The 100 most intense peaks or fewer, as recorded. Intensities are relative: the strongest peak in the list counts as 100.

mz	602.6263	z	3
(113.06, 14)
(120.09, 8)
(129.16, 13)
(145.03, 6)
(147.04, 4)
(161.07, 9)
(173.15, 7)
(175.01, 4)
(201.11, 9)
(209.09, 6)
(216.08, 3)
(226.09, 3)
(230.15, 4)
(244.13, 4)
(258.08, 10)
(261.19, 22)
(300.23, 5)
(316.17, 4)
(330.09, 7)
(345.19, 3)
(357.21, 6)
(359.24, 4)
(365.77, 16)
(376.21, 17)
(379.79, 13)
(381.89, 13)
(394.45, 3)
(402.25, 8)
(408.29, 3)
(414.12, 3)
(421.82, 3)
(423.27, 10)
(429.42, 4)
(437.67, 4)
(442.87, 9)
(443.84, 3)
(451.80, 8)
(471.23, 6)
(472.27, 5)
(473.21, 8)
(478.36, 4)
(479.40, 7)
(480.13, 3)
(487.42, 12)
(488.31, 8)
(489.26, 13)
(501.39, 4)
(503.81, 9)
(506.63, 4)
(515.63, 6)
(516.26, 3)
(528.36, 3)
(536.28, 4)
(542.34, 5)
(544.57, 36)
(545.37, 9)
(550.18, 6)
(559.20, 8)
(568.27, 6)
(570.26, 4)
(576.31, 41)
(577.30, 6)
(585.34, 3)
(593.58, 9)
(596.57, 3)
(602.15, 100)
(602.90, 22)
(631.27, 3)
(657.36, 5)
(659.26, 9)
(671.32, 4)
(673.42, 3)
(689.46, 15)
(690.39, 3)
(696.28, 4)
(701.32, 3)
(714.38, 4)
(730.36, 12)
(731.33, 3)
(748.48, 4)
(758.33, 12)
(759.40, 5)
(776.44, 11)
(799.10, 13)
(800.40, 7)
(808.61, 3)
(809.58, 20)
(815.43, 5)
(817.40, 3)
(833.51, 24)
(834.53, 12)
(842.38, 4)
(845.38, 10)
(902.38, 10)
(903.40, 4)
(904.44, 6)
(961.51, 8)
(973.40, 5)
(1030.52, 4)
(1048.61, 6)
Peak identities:
147.04 → y1 +K
261.19 → y2 +N
376.21 → y3 +D
489.26 → y4 +I
576.31 → y5 +S
689.46 → y6 +L
345.19 → y6++
776.44 → y7 +S
833.51 → y8 +G
904.44 → y9 +A
961.51 → y10 +G
1048.61 → y11 +S
809.58 → y16++
402.25 → b4
659.26 → b6 +PC(cam)
758.33 → b7 +V
379.79 → b7++
845.38 → b8 +S
423.27 → b8++
902.38 → b9 +G
451.80 → b9++
973.40 → b10 +A
487.42 → b10++
129.16 → y1-H2O
244.13 → y2-NH3
815.43 → y8-H2O
442.87 → b9-H2O++
478.36 → b10-H2O++
161.07 → a2
631.27 → a6
730.36 → a7
817.40 → a8
577.30 → y5 iso1
690.39 → y6 iso1
834.53 → y8 iso1
903.40 → b9 iso1
Best match: GMGRPC(cam)VSGAGSLSIDNK
Match confidence: secure
Also possible: none in contention
Elemental formula: C72H124N24O26S2; Calculated mass: 1804.8560 Da; Precursor error: +0.6 ppm; Order not shown by the fragments: G1-M2, G3-R4, P5-C6

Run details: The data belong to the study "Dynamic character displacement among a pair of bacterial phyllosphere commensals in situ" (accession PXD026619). Organisms in this study: Rhizobium sp. Leaf68 and Sphingomonas sp. Leaf257. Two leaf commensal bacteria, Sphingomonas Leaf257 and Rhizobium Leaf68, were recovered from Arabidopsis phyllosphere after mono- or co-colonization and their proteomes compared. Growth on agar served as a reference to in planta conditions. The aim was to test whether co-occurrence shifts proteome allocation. Digestion of the proteins employed trypsin. MS instrument: Orbitrap Fusion | fragmentation: HCD. MS2 resolution: low (0.5 m/z tolerance).